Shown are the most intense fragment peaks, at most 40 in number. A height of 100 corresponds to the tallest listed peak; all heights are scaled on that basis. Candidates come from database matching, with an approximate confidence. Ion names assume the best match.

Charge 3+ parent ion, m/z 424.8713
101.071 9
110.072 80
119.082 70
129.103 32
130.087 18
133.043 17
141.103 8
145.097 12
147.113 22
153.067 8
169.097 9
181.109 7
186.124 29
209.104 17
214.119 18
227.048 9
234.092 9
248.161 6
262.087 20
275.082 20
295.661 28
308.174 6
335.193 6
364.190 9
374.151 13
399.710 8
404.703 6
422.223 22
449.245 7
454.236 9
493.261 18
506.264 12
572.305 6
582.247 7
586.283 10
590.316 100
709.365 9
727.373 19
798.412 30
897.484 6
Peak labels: imm H (110.072) | y1-H2O+ (129.103) | y1-NH3+ (130.087) | imm C(cam) (133.043) | int PA-CO (141.103) | y1+ (147.113) | int PA (169.097) | int AH-CO (181.109) | int NV-CO (186.124) | int AH (209.104) | int NV (214.119) | a2+ (234.092) | y2+ (248.161) | b2+ (262.087) | int C(cam)N (275.082) | y6++ (295.661) | int VAH (308.174) | y3+ (335.193) | y7++ (364.190) | int C(cam)NV (374.151) | y8++ (399.710) | y4+ (422.223) | y9++ (449.245) | y5+ (493.261) | y10++ (506.264) | y6-H2O+ (572.305) | y11++ (586.283) | y6+ (590.316) | y7-H2O+ (709.365) | y7+ (727.373) | y8+ (798.412) | y9+ (897.484)
Best candidate: TC(cam)NVAHPASSTK
Match confidence: almost certain, 99%
PTMs: carbamidomethylation on C2; Monoisotopic mass: 1271.5928 Da; Error: -0.6 ppm; Matched intensity: 83%; Bond coverage: 11 of 11; Peptide ends: one end was not made by the enzyme

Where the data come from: Proteolysis was carried out with trypsin. Spectra were acquired on Orbitrap Exploris 480.